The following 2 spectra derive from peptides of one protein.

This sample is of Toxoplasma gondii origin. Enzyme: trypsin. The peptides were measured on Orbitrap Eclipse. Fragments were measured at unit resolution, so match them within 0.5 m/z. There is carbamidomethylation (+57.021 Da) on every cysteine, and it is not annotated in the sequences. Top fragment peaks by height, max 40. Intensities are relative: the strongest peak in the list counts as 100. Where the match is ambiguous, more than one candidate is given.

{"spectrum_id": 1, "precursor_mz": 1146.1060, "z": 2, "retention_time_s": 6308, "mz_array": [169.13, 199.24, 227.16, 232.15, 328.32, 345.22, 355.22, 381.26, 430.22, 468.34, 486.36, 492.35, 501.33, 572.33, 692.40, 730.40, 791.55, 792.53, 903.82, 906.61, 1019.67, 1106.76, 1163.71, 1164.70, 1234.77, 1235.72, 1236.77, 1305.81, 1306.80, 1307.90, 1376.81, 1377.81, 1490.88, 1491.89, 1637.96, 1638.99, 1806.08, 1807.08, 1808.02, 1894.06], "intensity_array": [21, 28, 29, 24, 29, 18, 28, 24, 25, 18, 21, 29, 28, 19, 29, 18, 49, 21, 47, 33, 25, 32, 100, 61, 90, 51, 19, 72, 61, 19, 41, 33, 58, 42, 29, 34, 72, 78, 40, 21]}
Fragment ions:
mz,ion
199.24,a2
227.16,b2
232.15,y2
328.32,b3
345.22,y3
381.26,b4-H2O
468.34,b5-H2O
486.36,b5
492.35,y4
692.40,y6
791.55,y7
792.53,y7 iso1
903.82,y18++
906.61,y8
1019.67,y9
1106.76,y10
1163.71,y11
1164.70,y11 iso1
1234.77,y12
1235.72,y12 iso1
1305.81,y13
1306.80,y13 iso1
1376.81,y14
1377.81,y14 iso1
1490.88,y15
1491.89,y15 iso1
1637.96,y16
1638.99,y16 iso1
1806.08,y18
1807.08,y18 iso1
Candidates:
1) LITASPAFNAAAGSIDVAEFLGR - very strong

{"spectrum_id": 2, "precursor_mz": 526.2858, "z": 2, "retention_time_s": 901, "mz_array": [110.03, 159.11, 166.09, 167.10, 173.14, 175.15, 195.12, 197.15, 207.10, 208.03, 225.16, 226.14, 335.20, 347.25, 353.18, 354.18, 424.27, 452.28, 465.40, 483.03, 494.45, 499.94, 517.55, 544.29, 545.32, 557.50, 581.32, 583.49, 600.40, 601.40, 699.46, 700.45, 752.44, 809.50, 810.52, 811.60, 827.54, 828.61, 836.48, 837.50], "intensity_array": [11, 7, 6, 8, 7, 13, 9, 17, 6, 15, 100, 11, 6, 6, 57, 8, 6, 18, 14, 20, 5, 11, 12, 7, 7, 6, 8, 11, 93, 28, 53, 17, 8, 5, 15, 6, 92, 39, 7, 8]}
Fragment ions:
mz,ion
110.03,immonium H
175.15,y1
197.15,a2
207.10,b2-H2O
225.16,b2
335.20,b3-H2O
353.18,b3
354.18,b3 iso1
424.27,a4
452.28,b4
483.03,y8++
517.55,prec-H2O++
600.40,y5
601.40,y5 iso1
699.46,y6
700.45,y6 iso1
809.50,y7-H2O
810.52,y7-NH3
811.60,y7-NH3 iso1
827.54,y7
828.61,y7 iso1
Candidates:
1) SHQVPTNLR - very strong

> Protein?
Serine/threonine-protein phosphatase (TGME49_251850, S8GAA8).

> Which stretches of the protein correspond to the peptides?
SHQVPTNLR (470-478), LITASPAFNAAAGSIDVAEFLGR (720-742).

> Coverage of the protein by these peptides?
They account for 32 of the protein's 1034 residues (3%).